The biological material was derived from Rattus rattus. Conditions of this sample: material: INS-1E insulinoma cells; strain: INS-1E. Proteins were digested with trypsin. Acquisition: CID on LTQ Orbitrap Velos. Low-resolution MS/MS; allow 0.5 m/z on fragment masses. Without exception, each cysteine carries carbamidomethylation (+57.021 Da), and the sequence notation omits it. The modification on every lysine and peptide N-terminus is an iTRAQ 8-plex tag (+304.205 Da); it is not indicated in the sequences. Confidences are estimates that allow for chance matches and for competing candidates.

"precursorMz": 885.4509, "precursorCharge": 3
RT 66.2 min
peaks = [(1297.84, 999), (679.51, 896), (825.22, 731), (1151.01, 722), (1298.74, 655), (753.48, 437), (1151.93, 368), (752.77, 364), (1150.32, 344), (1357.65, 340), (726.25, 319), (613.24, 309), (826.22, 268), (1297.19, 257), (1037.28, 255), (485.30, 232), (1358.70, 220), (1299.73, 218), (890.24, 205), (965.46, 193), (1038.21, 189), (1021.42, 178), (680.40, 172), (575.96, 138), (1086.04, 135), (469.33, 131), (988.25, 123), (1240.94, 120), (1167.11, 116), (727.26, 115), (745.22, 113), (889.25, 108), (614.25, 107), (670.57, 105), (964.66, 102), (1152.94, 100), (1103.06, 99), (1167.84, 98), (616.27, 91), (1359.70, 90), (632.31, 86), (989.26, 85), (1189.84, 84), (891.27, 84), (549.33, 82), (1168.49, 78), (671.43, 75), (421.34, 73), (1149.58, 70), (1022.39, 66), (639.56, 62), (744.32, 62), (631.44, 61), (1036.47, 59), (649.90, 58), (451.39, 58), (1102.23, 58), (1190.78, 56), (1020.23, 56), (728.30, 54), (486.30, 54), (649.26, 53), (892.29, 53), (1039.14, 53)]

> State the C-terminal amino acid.
R, arginine.

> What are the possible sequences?
ELIDDFIFPASNVYLQYM(+15.99)R, 99%

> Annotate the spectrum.
y(3) at 485.30 | y(3) M+1 at 486.30 | b(7)²⁺ at 575.96 | y(4) at 613.24 | y(4) M+1 at 614.25 | a(3) at 632.31 | y(11)²⁺ at 679.51 | y(5) at 726.25 | y(5) M+1 at 727.26 | y(12)²⁺ at 752.77 | b(12)-H2O²⁺ at 825.22 | y(6) at 889.25 | b(14)²⁺ at 965.46 | y(7) at 988.25 | y(7) M+1 at 989.26 | b(15)²⁺ at 1021.42 | b(16)²⁺ at 1086.04 | b(17)²⁺ at 1167.11 | b(18)²⁺ at 1240.94 | b(8) at 1297.84 | b(8) M+1 at 1298.74 | y(11) at 1357.65 | y(11) M+1 at 1358.70

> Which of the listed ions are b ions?
b7, b8, b14, b15, b16, b17 and b18.

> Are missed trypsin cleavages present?
No.

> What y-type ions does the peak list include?
y3, y4, y5, y6, y7, y11 and y12.